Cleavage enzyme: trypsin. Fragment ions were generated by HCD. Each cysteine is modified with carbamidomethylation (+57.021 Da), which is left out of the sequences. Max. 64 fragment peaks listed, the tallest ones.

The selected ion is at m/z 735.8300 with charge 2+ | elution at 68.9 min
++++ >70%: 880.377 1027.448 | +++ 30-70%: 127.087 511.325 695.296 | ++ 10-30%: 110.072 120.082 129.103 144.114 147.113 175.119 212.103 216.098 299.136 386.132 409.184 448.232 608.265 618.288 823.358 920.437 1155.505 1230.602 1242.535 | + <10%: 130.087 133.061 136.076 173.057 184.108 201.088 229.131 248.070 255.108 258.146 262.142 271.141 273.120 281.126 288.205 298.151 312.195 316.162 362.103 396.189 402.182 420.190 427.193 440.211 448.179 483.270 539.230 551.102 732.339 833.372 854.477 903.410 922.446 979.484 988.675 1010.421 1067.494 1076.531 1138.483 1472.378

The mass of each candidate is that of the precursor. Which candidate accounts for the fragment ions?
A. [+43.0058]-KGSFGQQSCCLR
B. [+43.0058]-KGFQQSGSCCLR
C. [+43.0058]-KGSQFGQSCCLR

C, peptide [+43.0058]-KGSQFGQSCCLR. The matched b and y ions number 10 for A, 7 for B and 12 for C.

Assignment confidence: 90%
Ion assignments: 120.082 is imm(F) | 144.114 is a1 | 175.119 is y1 | 212.103 is b2-17 | 216.098 is internal-SQ | 229.131 is b2 | 248.070 is internal-SC | 255.108 is internal-GSQ-18 | 273.120 is internal-GSQ | 288.205 is y2 | 298.151 is b3-18 | 299.136 is b3-17 | 316.162 is b3 | 420.190 is internal-GSQF | 427.193 is b4-17 | 448.232 is y3 | 608.265 is y4 | 695.296 is y5 | 823.358 is y6 | 880.377 is y7 | 1010.421 is y8-17 | 1027.448 is y8 | 1138.483 is y9-17 | 1155.505 is y9 | 1242.535 is y10